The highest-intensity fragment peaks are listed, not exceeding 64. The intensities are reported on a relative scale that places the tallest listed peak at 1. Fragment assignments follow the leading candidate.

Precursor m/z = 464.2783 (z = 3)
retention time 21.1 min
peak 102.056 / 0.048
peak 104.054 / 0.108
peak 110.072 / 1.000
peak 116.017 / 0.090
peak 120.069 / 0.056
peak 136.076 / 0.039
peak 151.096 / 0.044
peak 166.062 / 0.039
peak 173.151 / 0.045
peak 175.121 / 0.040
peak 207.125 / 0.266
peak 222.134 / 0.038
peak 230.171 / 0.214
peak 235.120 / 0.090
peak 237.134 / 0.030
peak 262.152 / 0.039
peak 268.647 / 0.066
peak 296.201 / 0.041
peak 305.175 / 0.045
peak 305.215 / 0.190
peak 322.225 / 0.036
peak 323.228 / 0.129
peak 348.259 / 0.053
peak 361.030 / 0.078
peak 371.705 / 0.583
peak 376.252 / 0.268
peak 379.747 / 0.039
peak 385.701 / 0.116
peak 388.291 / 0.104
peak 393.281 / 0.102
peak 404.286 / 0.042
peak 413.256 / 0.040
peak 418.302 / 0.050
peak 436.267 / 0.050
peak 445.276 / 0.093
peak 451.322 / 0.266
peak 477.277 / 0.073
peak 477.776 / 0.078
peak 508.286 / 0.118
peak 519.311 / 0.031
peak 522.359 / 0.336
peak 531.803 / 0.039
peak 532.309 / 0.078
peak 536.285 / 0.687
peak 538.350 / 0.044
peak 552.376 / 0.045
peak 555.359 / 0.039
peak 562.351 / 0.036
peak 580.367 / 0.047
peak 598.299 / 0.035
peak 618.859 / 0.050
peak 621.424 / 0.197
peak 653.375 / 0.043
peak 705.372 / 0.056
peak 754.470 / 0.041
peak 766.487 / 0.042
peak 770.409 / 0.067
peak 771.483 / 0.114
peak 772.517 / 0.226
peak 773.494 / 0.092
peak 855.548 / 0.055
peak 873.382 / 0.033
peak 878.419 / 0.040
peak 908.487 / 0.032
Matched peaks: 451.32 is y1 | 522.36 is y2 | 621.42 is y3 | 379.75 is y4^2+ | 855.55 is y5 | 508.29 is y6^2+ | 376.25 is b1 | 536.29 is b2 | 385.70 is b4^2+ | 348.26 is a1 | 207.13 is internal-PH-CO | 235.12 is internal-PH | 237.13 is internal-HV | 110.07 is imm H | 305.22 is cleaved tag
Putative peptide: (+304.21)-AC(+57.02)PHVAK(+304.21)
Match confidence: near certain, 99%
Other contenders: none found
Modifications: a TMTpro tag on the N-terminus, carbamidomethylation on C2 and a TMTpro tag on K7; Formula: C49[13C]14H105N13[15N]4O15S; Monoisotopic mass: 1389.8048 Da; Mass error: +5.9 ppm; Matched intensity: 50%; Bonds covered: 6 of 6; Protein: Cytosolic carboxypeptidase 1 (Agtpbp1, Q641K1); Organism: Mus musculus; Precursor neutral mass: 1389.813 Da; Residues whose order the peaks leave open: none

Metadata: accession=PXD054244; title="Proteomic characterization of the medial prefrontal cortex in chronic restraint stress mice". The sample was sourced from Mus musculus. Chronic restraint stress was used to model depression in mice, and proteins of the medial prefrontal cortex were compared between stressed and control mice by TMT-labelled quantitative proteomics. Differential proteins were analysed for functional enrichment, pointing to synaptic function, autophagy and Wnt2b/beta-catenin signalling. Digestion: trypsin. These spectra were measured on Orbitrap Fusion Lumos.